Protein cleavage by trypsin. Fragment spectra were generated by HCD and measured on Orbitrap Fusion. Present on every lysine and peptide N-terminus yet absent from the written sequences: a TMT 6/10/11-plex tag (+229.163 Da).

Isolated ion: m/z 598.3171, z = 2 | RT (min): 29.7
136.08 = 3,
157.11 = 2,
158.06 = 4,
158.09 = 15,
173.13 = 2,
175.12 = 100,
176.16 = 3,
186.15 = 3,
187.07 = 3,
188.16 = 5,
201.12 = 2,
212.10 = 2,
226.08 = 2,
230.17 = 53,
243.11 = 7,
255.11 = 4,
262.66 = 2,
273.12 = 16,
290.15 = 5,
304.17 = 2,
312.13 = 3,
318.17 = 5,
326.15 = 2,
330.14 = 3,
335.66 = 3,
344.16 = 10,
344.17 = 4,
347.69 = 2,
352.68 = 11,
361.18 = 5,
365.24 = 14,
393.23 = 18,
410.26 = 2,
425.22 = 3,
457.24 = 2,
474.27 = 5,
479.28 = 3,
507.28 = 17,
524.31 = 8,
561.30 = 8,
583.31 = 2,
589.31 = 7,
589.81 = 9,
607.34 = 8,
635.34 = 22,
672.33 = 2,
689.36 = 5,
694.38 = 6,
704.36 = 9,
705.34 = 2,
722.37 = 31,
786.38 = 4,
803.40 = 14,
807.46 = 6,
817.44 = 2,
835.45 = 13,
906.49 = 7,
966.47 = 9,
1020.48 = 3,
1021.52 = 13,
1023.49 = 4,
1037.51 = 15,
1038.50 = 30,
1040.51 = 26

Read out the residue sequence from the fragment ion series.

The neutral mass calculated from the precursor m/z 598.3171 and charge 2+ is 1194.620 Da.

For the y series, read from the C-terminus and start from water plus a proton (19.018):
y1 175.12: +156.10 = R
y2 290.15: +115.03 = D
y3 361.18: +71.03 = A
y4 474.27: +113.09 = L/I
y5 561.30: +87.03 = S
y6 689.36: +128.06 = Q
y7 803.40: +114.04 = N
From the last y ion up to MH+: 392.23 = Y with the terminal +229.16

Starting from a proton (1.007), the b series reads from the N-terminus:
b1 393.23: +392.22 = Y with the terminal +229.16
b2 507.28: +114.05 = N
b3 635.34: +128.06 = Q
b4 722.37: +87.03 = S
b5 835.45: +113.08 = L/I
b6 906.49: +71.04 = A
b7 1021.52: +115.03 = D
The whole peptide (MH+ - H2O) lies 156.10 above the last b ion, matching R

With a calculated mass of 1194.620 Da, YNQSLADR is the matched peptide. These steps cannot tell L from I.

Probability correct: 99%
Annotation:
ion	m/z
imm(Y)	136.08
y1-H2O	157.11
y1-NH3	158.09
int SL-CO	173.13
y1	175.12
int AD	187.07
int SL	201.12
cleaved tag	230.17
int NQ	243.11
y2-NH3	273.12
y2	290.15
int NQS-H2O	312.13
int NQS	330.14
y3-NH3	344.16
y3	361.18
a1	365.24
b1	393.23
y4-NH3	457.24
y4	474.27
a2	479.28
b2	507.28
y5	561.30
p-H2O++	589.31
p-NH3++	589.81
a3	607.34
b3	635.34
y6-NH3	672.33
y6	689.36
a4	694.38
b4-H2O	704.36
b4-NH3	705.34
b4	722.37
y7-NH3	786.38
y7	803.40
a5	807.46
b5-H2O	817.44
b5	835.45
b6	906.49
b7	1021.52